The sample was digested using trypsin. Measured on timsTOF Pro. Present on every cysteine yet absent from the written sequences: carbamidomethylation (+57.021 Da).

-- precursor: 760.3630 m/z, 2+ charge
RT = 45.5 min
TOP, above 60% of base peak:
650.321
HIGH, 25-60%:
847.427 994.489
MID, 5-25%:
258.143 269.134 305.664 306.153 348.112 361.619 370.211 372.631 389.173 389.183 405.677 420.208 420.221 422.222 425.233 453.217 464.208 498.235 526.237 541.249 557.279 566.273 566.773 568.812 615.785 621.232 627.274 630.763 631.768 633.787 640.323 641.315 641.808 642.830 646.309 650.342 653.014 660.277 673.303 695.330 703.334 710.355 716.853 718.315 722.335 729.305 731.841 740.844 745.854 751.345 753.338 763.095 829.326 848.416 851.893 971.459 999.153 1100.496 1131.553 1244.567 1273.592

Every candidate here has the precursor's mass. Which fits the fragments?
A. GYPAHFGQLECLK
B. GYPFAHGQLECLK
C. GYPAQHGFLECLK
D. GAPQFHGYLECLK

A (GYPAHFGQLECLK).

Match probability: 0.99
Ions assigned:
306.153  int. PAH
389.183  b4
420.221  y3
453.217  int. PAHF
526.237  b5
557.279  y9-18^2
566.273  y9^2
630.763  b11^2
641.315  y11-18^2
641.808  y11-17^2
650.321  y11^2
673.303  b6
731.841  y12^2
751.345  prec-18^2
847.427  y7
971.459  b9
994.489  y8
1100.496  b10
1131.553  y9